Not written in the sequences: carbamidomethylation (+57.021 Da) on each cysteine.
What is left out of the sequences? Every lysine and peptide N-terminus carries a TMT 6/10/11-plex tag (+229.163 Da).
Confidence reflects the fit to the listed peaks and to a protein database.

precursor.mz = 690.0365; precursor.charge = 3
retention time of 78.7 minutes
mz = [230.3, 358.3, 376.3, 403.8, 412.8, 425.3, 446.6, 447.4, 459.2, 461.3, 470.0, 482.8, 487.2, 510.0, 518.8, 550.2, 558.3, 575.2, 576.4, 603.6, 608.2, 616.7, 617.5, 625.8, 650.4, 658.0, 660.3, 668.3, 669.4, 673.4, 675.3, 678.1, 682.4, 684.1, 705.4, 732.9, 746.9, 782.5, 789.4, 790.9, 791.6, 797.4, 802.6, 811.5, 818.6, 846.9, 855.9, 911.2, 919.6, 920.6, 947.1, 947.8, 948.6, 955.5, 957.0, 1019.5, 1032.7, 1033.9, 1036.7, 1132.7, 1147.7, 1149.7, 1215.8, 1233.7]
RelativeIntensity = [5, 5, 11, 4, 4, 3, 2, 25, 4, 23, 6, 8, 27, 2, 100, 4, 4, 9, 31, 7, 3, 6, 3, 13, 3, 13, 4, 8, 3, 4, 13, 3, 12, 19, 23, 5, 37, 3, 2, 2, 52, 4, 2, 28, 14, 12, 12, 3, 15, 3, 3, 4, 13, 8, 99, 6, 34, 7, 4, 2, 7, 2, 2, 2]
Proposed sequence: QEYRDDLTLEEAK
How sure: secure
Mods: only the fixed ones; Formula: C84[13C]8H148N20[15N]2O31; Calculated mass: 2067.0890 Da; Bonds covered: 12 of 12; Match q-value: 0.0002; Protein's organism: Paratrimastix pyriformis; Precursor neutral mass: 2067.088 Da; Residues the ladder does not order: none
Labelled peaks: y1 = 376.3 | b4 2+ = 403.8 | y2 = 447.4 | b5 2+ = 461.3 | b2 = 487.2 | b6 2+ = 518.8 | y3-H2O = 558.3 | b7 2+ = 575.2 | y3 = 576.4 | b8 2+ = 625.8 | b3 = 650.4 | b9-H2O 2+ = 673.4 | b9 2+ = 682.4 | prec-H2O 3+ = 684.1 | y4 = 705.4 | b10 2+ = 746.9 | y11-H2O 2+ = 782.5 | b4-NH3 = 789.4 | y11 2+ = 791.6 | b11 2+ = 811.5 | y5 = 818.6 | b12 2+ or y12-H2O 2+ = 846.9 | y12 2+ = 855.9 | y6 = 919.6 | y6 isotope = 920.6 | b6-NH3 = 1019.5 | y7 = 1032.7 | y7 isotope = 1033.9 | y8 = 1147.7 | b7 = 1149.7 | b8-NH3 = 1233.7

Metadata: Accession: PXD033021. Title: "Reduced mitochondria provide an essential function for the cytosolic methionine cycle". The sample derives from Paratrimastix pyriformis. Conditions of this sample: material: cells; tmt channels: differential centrifugation subcellular fractions (LOPIT). Digested with trypsin. The mass spectrometer used was Orbitrap Fusion, with CID as the fragmentation method. MS2 resolution: low (0.5 m/z tolerance).